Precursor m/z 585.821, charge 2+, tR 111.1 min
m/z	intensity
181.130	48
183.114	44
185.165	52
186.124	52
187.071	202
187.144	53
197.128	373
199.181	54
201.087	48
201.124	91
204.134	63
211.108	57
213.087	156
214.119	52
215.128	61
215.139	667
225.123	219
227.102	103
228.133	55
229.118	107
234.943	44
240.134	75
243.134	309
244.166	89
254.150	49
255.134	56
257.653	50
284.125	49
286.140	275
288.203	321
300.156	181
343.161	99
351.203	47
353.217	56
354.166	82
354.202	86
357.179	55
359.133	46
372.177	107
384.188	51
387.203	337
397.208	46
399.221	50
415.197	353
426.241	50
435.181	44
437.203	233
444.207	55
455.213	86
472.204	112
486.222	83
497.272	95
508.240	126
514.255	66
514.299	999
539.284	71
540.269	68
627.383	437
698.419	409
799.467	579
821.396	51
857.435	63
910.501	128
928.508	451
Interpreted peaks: y4 514.299, a2 215.139, y7 799.467, y8 928.508, y5 627.383, y6 698.419, y2 288.203, b2 243.134, b2-H2O 225.123, y8-H2O 910.501, b3 372.177, int. PE 227.102, y4-NH3 497.272, b4-H2O 455.213, b3-H2O 354.166
Match: ELETALPELR
Probability correct: 0.99
Runners-up: -
Mods: none | Calculated monoisotopic mass: 1169.6292 Da | Explained intensity: 52% | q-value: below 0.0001 | From protein: DUF2723 domain-containing protein (CT2009, Q8KAY9) | Protein's organism: Chlorobaculum tepidum | Measured neutral mass: 1169.627 Da | Residues whose order the peaks leave open: E1-L2, P7-E8, L9-R10

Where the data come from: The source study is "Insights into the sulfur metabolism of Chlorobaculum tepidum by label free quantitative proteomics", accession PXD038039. Organism: Chlorobaculum tepidum TLS. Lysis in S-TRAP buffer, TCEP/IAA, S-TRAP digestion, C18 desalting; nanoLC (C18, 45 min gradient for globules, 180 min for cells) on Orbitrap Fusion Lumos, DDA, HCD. Digestion protease: trypsin. Fragmentation by HCD.